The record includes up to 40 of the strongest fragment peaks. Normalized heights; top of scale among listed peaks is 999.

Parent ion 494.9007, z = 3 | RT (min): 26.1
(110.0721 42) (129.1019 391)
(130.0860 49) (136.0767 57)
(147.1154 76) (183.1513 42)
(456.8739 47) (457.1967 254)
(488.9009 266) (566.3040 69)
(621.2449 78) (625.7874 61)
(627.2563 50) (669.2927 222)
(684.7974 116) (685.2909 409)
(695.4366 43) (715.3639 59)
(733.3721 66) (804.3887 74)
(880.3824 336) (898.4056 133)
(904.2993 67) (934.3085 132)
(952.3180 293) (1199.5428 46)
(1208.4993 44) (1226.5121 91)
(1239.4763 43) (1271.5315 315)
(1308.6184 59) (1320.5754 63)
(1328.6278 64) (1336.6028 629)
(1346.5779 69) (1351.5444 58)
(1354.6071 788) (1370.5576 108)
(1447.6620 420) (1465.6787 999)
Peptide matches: no reliable match
Neutral mass: 1481.680 Da

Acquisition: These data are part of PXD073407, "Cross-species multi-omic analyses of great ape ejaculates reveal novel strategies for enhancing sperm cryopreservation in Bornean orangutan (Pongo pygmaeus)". Organisms in this study: Pan troglodytes and Pongo pygmaeus. Sample conditions: material: seminal plasma. The proteins had been digested by trypsin. The mass spectrometer used for acquisition was Orbitrap Fusion.